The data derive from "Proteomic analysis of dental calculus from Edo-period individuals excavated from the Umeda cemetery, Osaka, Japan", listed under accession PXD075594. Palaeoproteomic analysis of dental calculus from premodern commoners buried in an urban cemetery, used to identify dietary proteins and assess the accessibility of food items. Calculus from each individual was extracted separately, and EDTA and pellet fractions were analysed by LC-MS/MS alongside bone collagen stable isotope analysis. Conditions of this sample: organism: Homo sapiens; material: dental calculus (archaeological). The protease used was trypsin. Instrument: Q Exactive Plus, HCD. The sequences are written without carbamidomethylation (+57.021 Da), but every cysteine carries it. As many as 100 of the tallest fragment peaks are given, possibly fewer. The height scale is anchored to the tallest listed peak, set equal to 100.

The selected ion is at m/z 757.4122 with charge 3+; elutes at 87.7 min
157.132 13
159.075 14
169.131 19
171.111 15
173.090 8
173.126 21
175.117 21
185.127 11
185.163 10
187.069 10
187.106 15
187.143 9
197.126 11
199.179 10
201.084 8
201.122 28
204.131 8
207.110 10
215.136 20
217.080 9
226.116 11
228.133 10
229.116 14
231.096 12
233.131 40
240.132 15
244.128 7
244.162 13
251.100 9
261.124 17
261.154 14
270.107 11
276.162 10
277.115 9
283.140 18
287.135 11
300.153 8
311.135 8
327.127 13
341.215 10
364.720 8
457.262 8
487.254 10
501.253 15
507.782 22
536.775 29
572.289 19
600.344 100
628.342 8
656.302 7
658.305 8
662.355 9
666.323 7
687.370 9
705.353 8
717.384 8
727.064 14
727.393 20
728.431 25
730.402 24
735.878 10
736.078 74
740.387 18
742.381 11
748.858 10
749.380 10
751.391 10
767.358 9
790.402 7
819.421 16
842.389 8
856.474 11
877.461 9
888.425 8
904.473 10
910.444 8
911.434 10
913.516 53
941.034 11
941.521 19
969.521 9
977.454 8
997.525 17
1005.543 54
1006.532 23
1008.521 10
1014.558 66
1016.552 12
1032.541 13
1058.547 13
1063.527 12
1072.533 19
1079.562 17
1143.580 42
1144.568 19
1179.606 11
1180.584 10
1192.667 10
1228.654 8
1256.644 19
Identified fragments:
| m/z | ion |
|---|---|
| 175.117 | y1 |
| 197.126 | b2-CH4SO |
| 228.133 | GAV internal |
| 233.131 | a2 |
| 261.124 | b2 |
| 276.162 | y2 |
| 300.153 | IEG internal |
| 364.720 | y6++ |
| 457.262 | y8++ |
| 501.253 | b9++ |
| 507.782 | y9++ |
| 536.775 | b10++ |
| 572.289 | b11++ |
| 600.344 | y5 |
| 728.431 | y6 |
| 736.078 | precursor-CH4SO+++ |
| 751.391 | precursor-H2O+++ |
| 856.474 | y7 |
| 888.425 | b8 |
| 913.516 | y8 |
| 941.034 | y18++ |
| 997.525 | y9-NH3 |
| 1005.543 | y19++ |
| 1014.558 | y9 |
| 1072.533 | b10 |
| 1143.580 | b11 |
| 1228.654 | a12 |
| 1256.644 | b12 |
Putative peptide: M(ox)IEGAVRDLAAITGQKPQVTR
Estimated confidence: firm
Molecular formula: C96H168N30O31S
Measured neutral mass: 2269.215 Da